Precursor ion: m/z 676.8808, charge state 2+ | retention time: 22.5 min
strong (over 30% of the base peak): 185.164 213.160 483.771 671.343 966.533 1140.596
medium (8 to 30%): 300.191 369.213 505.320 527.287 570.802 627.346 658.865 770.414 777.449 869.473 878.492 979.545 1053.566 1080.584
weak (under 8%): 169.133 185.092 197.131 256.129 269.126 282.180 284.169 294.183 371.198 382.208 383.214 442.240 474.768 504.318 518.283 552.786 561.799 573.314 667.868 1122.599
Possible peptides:
1) VLSSPVVTQASHK 0.99
Mods: none
Elemental formula: C59H101N17O19
Mass error: +0.8 ppm
Matched intensity: 83%
Cleavages seen: 10 of 12
Neutral mass: 1351.747 Da
Residues the ladder does not order: T8-Q9, H12-K13
Labelled peaks:
- SP internal, 185.092
- a2, 185.164
- b2, 213.160
- b3-H2O, 282.180
- y2, 284.169
- b3, 300.191
- b4-H2O, 369.213
- y3, 371.198
- y4, 442.240
- y9-H2O^2, 474.768
- y9^2, 483.771
- y10-H2O^2, 518.283
- y10^2, 527.287
- y11-H2O^2, 561.799
- y11^2, 570.802
- y12^2, 627.346
- precursor-H2O^2, 667.868
- y6, 671.343
- y7, 770.414
- y8, 869.473
- y9, 966.533
- y10, 1053.566
- y11, 1140.596

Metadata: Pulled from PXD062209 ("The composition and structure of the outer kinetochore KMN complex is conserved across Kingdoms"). Sample origin: Arabidopsis thaliana. Arabidopsis cell cultures expressing GSrhino-tagged baits; GSrhino affinity pull-down, on-bead tryptic digestion; LC-MS/MS on Q Exactive; NSAF-based filtering against a control AP-MS dataset. Experimental condition: material: cell suspension culture; extract: GSrhino affinity purification, on-bead digest. The digestion used trypsin. Note that the instrument was Q Exactive.